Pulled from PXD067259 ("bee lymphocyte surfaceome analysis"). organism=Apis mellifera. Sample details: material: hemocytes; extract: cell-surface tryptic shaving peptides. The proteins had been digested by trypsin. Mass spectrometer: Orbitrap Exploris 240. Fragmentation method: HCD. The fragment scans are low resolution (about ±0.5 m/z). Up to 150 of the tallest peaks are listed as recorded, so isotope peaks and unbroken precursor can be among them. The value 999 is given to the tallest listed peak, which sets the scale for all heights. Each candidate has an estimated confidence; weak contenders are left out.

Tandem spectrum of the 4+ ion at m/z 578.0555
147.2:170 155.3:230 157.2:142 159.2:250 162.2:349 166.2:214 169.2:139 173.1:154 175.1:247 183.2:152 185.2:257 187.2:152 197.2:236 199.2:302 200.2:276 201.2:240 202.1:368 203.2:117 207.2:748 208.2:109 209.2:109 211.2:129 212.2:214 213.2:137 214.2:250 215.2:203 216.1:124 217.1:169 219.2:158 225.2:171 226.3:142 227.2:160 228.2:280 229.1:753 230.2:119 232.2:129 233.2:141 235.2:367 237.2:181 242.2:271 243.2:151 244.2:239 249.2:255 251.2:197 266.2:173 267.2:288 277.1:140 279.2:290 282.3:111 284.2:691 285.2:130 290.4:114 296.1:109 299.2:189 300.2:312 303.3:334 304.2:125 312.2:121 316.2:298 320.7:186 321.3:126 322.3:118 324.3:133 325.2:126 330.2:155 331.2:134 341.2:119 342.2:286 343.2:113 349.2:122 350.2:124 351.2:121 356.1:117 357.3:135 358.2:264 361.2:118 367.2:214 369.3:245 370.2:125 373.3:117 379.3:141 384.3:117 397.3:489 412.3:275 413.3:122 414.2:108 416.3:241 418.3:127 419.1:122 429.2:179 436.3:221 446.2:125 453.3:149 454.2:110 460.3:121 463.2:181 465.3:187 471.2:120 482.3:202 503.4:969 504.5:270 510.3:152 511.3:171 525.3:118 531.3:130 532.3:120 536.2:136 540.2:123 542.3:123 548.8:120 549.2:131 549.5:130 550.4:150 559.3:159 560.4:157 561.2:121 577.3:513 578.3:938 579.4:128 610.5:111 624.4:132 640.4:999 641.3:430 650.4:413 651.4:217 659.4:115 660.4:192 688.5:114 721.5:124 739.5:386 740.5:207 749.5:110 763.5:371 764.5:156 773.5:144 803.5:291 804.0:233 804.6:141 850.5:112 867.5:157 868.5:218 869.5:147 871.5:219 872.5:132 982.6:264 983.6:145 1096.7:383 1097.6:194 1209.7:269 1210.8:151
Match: FSNNLKPGEILNNEVHSIAGR (high)
Elemental formula: C100H161N31O32; Error: +0.2 ppm; Share of listed intensity explained: 28%; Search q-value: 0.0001; Organism: Apis mellifera
Identified fragments:
y6 640.4
y5 503.4
a2 207.2
y6 isotope 641.3
y7 739.5
y10 1096.7
b2 235.2
y3 303.3
y15^2+ 803.5
y5 isotope 504.5
y11 1209.7
y9 982.6
y2-18 214.2
y1 175.1
y4 416.3
y8 868.5
y7 isotope 740.5
y10 isotope 1097.6
b4 463.2
b2-18 217.1
b5-17 559.3
y16^2+ 867.5
y11 isotope 1210.8
y8 isotope 869.5
y9 isotope 983.6
y1-18 157.2
y2 232.2
b4-17 446.2
b3 349.2
y10^2+ 548.8
y8-18 850.5